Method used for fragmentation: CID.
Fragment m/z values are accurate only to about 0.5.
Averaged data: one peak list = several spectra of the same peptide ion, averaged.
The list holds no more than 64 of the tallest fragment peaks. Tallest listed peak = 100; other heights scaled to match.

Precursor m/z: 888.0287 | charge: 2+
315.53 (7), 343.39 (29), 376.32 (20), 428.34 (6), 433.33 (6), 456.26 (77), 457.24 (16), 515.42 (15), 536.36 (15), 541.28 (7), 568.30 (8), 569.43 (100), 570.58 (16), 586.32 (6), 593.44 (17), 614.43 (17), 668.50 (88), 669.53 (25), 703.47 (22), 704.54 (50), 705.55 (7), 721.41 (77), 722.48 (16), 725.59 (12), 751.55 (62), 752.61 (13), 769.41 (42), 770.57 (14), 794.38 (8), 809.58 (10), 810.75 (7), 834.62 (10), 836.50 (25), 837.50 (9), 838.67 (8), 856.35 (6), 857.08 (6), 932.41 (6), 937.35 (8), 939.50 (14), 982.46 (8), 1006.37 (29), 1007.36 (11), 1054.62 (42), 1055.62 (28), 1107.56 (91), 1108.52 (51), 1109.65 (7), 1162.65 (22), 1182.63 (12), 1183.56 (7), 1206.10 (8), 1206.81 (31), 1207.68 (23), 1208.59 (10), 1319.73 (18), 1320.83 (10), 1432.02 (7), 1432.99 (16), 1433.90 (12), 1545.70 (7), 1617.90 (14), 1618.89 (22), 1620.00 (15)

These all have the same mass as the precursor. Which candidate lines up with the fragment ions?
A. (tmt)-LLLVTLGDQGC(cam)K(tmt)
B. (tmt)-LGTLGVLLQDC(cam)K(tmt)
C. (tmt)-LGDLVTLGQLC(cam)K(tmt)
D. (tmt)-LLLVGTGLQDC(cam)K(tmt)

Answer: A

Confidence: 0.98
Fragment annotation:
m/z 569.43: b3
m/z 1107.56: y8
m/z 668.50: b4
m/z 721.41: y4
m/z 456.26: b2
m/z 751.55: b5-H2O
m/z 1108.52: y8 M+1
m/z 769.41: b5
m/z 1054.62: b8
m/z 1206.81: y9
m/z 343.39: b1
m/z 1006.37: y7
m/z 1055.62: b8 M+1
m/z 836.50: y5
m/z 669.53: b4 M+1
m/z 1207.68: y9 M+1
m/z 703.47: y4-H2O
m/z 376.32: y1
m/z 1319.73: y10
m/z 593.44: y3
m/z 722.48: y4 M+1
m/z 457.24: b2 M+1
m/z 570.58: b3 M+1
m/z 1432.99: y11
m/z 536.36: y2
m/z 770.57: b5 M+1
m/z 939.50: b7
m/z 752.61: b5-H2O M+1
m/z 1433.90: y11 M+1
m/z 1182.63: b9
m/z 1007.36: y7 M+1
m/z 1320.83: y10 M+1
m/z 837.50: y5 M+1
m/z 1183.56: b9 M+1
m/z 541.28: a3
m/z 428.34: a2